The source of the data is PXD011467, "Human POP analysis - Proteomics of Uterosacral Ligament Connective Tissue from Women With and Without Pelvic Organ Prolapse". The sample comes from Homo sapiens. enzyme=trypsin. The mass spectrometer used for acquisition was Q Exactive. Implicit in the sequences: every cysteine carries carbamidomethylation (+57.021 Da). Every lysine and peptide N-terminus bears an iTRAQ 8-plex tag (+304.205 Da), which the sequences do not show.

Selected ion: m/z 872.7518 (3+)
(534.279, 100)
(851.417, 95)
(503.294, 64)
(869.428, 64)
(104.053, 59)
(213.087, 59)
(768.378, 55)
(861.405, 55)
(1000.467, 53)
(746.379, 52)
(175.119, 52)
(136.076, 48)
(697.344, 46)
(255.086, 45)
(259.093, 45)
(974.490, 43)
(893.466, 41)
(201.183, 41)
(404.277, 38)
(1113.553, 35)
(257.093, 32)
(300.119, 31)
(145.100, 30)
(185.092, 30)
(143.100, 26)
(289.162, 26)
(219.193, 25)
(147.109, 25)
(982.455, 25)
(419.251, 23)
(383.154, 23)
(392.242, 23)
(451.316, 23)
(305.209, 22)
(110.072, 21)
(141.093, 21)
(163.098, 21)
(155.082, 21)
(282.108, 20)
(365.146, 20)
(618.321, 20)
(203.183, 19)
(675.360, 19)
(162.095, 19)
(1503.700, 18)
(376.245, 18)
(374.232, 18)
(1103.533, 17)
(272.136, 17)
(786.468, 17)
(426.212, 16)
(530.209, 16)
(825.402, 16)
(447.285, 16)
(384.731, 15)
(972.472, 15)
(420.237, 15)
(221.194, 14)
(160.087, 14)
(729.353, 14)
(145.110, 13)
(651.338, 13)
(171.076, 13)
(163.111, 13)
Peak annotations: 104.053 (imm. M), 136.076 (imm. Y), 175.119 (y1), 185.092 (int. PD-CO), 213.087 (int. PD), 272.136 (y2-NH3), 282.108 (int. PDS-H2O), 289.162 (y2), 300.119 (int. PDS), 419.251 (b1), 503.294 (y4), 530.209 (int. PDSTE), 534.279 (b2), 618.321 (y5), 697.344 (b3), 729.353 (y6-NH3), 746.379 (y6), 768.378 (b4), 851.417 (b5-H2O), 861.405 (y7), 869.428 (b5), 972.472 (a6), 974.490 (y8), 982.455 (b6-H2O), 1000.467 (b6), 1103.533 (y9), 1113.553 (b7), 1503.700 (y13)
Best hit: NDYATMLPDSTEIDQDTINR (99%)
PTMs: only the fixed ones
Molecular formula: C102[13C]7H174N29[15N]O42S
Calculated mass: 2615.2328 Da
Share of listed intensity explained: 59%
Backbone bonds with an ion: 15 of 19
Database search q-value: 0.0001
Species: Homo sapiens
Order not shown by the fragments: P8-T11, T17-I18